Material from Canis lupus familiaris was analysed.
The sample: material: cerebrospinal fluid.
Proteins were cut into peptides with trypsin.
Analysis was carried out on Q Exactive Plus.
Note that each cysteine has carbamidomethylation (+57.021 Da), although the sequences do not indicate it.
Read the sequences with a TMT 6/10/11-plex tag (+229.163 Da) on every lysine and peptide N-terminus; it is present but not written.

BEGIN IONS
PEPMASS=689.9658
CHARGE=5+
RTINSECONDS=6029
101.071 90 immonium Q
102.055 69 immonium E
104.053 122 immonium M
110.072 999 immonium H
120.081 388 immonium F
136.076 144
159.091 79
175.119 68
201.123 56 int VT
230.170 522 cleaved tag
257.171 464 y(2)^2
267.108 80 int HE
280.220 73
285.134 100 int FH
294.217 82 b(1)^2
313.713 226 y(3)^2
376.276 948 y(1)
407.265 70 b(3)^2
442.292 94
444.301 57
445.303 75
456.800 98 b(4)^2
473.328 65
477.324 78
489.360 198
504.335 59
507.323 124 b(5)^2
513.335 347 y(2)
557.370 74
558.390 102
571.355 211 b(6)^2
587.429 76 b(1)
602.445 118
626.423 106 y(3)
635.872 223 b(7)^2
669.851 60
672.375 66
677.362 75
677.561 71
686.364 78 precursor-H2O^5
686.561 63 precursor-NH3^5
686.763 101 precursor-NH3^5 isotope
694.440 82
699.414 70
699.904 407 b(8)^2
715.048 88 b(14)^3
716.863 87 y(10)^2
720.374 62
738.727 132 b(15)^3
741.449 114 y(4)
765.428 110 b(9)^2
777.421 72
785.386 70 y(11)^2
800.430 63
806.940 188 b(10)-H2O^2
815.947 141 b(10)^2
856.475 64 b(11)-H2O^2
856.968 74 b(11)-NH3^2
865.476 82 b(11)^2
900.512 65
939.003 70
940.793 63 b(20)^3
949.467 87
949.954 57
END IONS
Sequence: KPEVTQEQMTVFHEALACM(ox)DLHK
How sure: almost certain
Runners-up: none close
Modified residues: oxidation on M19
Elemental formula: C142[13C]12H248N35[15N]3O44S3
Calculated mass: 3444.7812 Da
Explained intensity: 77%
Bonds covered: 18 of 22
Neutral mass: 3444.793 Da